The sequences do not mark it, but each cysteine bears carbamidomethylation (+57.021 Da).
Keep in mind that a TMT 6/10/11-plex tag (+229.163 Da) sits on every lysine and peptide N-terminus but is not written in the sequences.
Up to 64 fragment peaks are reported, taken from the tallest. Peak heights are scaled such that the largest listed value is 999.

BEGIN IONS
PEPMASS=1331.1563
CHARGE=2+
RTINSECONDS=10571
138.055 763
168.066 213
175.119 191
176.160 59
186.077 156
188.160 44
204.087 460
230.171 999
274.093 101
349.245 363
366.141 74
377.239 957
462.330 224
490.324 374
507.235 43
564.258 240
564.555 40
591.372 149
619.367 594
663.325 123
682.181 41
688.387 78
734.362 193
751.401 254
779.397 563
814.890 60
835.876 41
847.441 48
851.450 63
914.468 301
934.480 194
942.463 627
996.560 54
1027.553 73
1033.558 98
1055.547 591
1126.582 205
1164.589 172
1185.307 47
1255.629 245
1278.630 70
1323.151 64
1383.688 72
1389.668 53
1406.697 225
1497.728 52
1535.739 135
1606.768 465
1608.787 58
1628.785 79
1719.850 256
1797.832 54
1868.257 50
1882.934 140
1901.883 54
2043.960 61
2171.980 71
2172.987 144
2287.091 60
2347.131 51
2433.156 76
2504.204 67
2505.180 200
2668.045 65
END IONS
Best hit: FIECYIAEQNMVSIAVGCATR, confident, 99%
Modifications: only the fixed ones
Precursor error: +0.6 ppm
Matched intensity: 76%
Backbone bonds with an ion: 18 of 20
From protein: Transketolase (TKT, P29401)
Location: 359-379
Organism: Homo sapiens
Precursor neutral mass: 2660.298 Da
Interpreted peaks:
175.119: y1
230.171: whole tag
349.245: a1
377.239: b1
462.330: a2
490.324: b2
507.235: y4
564.258: y5
591.372: a3
619.367: b3
663.325: y6
734.362: y7
751.401: a4
779.397: b4
847.441: y8
914.468: a5
934.480: y9
942.463: b5
1027.553: a6
1033.558: y10
1055.547: b6
1126.582: b7
1164.589: y11
1255.629: b8
1278.630: y12
1383.688: b9
1389.668: y13-NH3
1406.697: y13
1497.728: b10
1535.739: y14
1606.768: y15
1628.785: b11
1719.850: y16
1797.832: b13-NH3
1882.934: y17
2171.980: y19
2172.987: y19 isotope

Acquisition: The sample analysed here came from Homo sapiens. Recorded for this sample: material: lung tissue; clinical group: never-smoker lung adenocarcinoma without EGFR or ALK alteration; extract: tryptic peptides, high-pH reversed-phase fraction, global proteome; fraction: 7. Digestion: trypsin. Fragmentation: HCD; instrument: Q Exactive.